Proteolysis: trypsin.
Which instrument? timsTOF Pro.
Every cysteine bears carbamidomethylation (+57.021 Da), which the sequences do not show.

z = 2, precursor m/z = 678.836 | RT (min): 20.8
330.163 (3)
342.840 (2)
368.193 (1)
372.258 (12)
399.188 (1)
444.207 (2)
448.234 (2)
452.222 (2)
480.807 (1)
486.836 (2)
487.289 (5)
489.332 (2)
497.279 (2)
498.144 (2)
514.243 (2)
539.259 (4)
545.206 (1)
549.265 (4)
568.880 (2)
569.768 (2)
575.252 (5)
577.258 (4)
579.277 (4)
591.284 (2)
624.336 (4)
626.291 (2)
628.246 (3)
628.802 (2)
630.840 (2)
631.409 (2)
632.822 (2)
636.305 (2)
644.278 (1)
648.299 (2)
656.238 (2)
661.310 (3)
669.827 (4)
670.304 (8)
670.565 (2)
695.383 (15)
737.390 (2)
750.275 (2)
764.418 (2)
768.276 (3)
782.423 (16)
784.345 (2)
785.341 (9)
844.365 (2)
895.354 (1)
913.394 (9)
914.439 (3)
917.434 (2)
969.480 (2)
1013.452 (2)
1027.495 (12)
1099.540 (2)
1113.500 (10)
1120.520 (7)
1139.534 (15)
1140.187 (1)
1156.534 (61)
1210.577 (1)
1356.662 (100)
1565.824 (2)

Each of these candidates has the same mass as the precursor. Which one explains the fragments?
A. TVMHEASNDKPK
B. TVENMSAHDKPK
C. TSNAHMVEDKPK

TVENMSAHDKPK, choice B.

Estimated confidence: confident
Fragment annotation: 372.258: y3, 487.289: y4, 624.336: y5, 695.383: y6, 782.423: y7, 1027.495: y9, 514.243: y9(2+), 1156.534: y10, 330.163: b3, 444.207: b4, 575.252: b5, 1113.500: b10, 764.418: y7-H2O, 448.234: y8-H2O(2+), 1139.534: y10-NH3, 569.768: y10-H2O(2+), 644.278: b6-H2O, 669.827: prec-H2O(2+), 452.222: internal-AHDK